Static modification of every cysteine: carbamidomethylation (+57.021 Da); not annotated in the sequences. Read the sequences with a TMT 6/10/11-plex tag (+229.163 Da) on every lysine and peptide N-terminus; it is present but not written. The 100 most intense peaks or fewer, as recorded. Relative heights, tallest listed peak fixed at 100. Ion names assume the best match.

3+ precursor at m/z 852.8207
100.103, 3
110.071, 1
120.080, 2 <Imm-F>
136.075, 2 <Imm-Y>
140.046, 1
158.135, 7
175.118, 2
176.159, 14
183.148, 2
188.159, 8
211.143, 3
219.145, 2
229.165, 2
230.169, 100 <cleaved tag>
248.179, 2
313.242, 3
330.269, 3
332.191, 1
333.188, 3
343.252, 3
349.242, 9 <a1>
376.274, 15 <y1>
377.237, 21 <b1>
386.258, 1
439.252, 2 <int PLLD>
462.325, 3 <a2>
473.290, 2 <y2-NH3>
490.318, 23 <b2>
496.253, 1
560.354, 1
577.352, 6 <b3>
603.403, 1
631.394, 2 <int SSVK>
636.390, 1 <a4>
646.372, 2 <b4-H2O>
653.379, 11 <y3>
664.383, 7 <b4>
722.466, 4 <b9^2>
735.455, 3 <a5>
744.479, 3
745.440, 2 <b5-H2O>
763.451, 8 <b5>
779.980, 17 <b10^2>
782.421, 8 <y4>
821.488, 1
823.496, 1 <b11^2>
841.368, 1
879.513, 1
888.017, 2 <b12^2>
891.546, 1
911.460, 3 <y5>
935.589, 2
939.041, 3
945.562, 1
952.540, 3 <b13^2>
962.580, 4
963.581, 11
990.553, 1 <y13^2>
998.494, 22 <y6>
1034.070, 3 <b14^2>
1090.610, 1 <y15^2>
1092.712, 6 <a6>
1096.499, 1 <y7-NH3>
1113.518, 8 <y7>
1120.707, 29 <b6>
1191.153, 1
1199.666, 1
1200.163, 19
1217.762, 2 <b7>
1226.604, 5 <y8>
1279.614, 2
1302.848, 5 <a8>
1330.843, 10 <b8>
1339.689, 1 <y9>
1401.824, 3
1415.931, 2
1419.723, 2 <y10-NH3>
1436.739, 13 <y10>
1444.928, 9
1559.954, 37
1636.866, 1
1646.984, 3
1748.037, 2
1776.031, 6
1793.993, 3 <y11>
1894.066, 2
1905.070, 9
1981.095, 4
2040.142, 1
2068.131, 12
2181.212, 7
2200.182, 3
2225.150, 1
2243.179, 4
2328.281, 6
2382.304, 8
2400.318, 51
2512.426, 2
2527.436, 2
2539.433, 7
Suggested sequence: FLSSVKPLLDSEEYNK, firm
Modified residues: only the fixed ones
Calculated mass: 2555.4455 Da
Precursor error: -2.1 ppm
Explained intensity: 55%
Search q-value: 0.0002
Taxon: Nematostella vectensis
Measured neutral mass: 2555.440 Da

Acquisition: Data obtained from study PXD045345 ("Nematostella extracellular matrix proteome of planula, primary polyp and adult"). Taxon: Nematostella vectensis. Conditions of this sample: material: decellularized mesoglea (extracellular matrix). Proteins were digested with trypsin. Data acquired on Q Exactive.